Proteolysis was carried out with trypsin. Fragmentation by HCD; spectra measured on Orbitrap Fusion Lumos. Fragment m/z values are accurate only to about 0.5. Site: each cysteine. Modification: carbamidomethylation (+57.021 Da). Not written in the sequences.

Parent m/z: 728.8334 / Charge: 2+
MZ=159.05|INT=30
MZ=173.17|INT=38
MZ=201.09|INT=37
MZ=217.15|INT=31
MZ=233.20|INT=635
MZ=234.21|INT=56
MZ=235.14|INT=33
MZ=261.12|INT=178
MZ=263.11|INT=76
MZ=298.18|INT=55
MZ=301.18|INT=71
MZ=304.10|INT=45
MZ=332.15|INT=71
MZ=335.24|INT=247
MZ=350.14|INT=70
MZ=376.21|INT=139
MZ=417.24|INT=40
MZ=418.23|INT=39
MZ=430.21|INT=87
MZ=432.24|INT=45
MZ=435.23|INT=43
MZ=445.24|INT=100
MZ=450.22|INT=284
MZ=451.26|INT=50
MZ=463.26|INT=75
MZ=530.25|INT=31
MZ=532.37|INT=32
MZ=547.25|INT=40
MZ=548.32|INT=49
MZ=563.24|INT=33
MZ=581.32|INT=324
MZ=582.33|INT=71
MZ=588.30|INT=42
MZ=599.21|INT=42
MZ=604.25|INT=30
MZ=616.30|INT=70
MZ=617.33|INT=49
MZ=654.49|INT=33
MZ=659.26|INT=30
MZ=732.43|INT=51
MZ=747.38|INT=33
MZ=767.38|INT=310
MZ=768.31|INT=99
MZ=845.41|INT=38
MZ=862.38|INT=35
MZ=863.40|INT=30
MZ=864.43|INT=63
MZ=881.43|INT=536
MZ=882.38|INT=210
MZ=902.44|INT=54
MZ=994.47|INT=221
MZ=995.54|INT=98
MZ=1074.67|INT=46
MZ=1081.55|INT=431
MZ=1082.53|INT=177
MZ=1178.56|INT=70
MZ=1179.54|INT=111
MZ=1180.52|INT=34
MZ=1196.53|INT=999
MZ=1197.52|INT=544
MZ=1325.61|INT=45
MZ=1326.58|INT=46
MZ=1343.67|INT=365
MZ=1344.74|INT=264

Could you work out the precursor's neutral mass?
1455.652 Da, obtained as 2 × (m/z − 1.00728).

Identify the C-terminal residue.
K, that is, lysine.

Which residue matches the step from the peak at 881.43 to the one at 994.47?
For a gap of 113.04, the match is leucine or isoleucine (L/I), with residue mass 113.08.

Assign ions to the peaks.
y3 +GMK 335.24; y4 +D 450.22; y5 +M 581.32; y6 +W 767.38; y7 +N 881.43; y8 +L 994.47; y9 +S 1081.55; y10 +D 1196.53; y11 +F 1343.67; b3 +IFD 376.21; b4 +S 463.26; b10 1179.54; y5-H2O 563.24; y7-NH3 864.43; y10-H2O 1178.56; y11-H2O 1325.61; y11-NH3 1326.58; b4-H2O 445.24; a2 233.20; a4 435.23; a5 548.32; b2 or y2-NH3 261.12; W immonium 159.05; y4 isotope 451.26; y5 isotope 582.33; y6 isotope 768.31; y7 isotope 882.38; y8 isotope 995.54; y9 isotope 1082.53; b10 isotope 1180.52; y10 isotope 1197.52; y11 isotope 1344.74

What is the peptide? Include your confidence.
IFDSLNWMDGMK
Reliability: 99%

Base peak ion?
m/z 1196.53 is assigned as y10, that is, the last 10 residues (DSLNWMDGMK), charge 1+.